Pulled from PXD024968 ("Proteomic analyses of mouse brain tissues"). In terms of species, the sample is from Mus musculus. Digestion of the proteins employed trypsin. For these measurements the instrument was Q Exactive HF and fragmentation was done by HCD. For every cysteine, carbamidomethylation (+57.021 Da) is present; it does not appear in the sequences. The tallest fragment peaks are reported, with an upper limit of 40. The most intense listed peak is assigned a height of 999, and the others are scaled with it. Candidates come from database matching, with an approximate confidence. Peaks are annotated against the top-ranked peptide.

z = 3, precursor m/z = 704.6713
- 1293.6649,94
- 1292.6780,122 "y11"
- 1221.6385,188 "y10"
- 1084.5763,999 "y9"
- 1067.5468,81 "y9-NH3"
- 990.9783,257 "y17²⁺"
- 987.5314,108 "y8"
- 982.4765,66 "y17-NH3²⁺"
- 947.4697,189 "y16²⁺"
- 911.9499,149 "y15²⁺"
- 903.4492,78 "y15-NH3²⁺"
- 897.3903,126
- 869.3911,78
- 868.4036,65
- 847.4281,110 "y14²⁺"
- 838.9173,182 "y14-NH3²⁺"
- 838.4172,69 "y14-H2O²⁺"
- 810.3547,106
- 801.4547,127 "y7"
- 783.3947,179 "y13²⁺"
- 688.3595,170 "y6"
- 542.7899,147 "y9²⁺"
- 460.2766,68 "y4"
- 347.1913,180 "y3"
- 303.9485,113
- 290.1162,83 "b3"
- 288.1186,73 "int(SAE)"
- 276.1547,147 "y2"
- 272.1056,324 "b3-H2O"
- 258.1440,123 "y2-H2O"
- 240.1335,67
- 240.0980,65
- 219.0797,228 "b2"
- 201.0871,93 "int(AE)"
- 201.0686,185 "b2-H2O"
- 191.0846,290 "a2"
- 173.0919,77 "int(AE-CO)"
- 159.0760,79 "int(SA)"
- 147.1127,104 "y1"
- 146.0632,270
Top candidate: MSAEQCLAHPWLNNLAEK
Chance of being right: 0.99
Could also be: n/a
Formula: C91H142N26O28S2; Monoisotopic mass: 2110.9928 Da; Mass error: -0.4 ppm; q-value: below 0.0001